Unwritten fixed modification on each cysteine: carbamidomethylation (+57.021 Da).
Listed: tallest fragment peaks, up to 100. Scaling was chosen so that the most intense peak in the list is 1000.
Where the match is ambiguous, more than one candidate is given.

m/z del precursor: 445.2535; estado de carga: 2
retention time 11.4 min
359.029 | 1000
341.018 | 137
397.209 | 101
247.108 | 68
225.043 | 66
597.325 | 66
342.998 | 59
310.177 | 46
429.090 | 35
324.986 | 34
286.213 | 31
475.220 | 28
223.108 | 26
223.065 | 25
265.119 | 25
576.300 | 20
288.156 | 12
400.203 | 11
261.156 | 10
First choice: K[+72.0211]LSEVNK (40%)
Matched peaks: 261.16: y2, 576.30: y5, 286.21: a2

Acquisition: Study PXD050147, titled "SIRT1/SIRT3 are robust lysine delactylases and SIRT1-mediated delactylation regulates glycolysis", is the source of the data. Sample origin: Homo sapiens. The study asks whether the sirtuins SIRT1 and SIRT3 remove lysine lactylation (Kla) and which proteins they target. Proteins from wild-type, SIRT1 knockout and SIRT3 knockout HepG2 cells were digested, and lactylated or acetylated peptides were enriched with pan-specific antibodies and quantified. The sample: strain: HepG2; material: cells; health: hepatoblastoma; genotype: wild type; extract: lysine lactylation peptide enrichment (pan anti-Kla). Protein cleavage by trypsin. The mass spectrometer used was Q Exactive HF, with HCD as the fragmentation method.